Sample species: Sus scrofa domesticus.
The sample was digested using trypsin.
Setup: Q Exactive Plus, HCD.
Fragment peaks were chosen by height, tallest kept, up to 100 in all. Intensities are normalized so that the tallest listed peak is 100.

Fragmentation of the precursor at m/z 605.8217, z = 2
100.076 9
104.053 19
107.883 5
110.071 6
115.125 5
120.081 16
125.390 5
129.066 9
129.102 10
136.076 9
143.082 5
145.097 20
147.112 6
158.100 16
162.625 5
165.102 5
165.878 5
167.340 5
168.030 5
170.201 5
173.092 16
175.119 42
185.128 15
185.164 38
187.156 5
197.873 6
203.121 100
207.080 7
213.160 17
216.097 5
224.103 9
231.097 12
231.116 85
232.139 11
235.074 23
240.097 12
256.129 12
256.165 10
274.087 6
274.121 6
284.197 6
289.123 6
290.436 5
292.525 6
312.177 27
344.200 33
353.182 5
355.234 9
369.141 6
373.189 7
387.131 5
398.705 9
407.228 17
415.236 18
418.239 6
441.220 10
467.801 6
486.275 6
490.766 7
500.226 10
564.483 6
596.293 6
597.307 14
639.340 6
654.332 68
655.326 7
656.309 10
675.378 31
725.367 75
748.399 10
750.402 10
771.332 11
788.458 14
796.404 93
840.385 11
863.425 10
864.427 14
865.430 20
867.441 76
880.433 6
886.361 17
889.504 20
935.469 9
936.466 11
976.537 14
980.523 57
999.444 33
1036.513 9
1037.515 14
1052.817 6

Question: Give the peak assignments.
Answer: y1 (175.12), y2 (312.18), y3 (441.22), y5 (597.31), y6 (654.33), y7 (725.37), y8 (796.40), y8++ (398.71), y9 (867.44), y10 (980.52), y10++ (490.77), b2 (231.12), b3 (344.20), b4 (415.24), b5 (486.28), b11 (1036.51), a2 (203.12), internal-AG (129.07), internal-AA (143.08), internal-LA (185.13), internal-VL-CO (185.16), internal-VL (213.16), internal-LAA (256.17), internal-VLA (284.20), internal-VLAA (355.23), imm. M (104.05), imm. H (110.07)

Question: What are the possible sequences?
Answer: MVLAAAGGVEHR (confidence 0.99)

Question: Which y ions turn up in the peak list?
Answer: y1, y2, y3, y5, y6, y7, y8, y9 and y10.

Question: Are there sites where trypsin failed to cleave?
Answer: None were missed.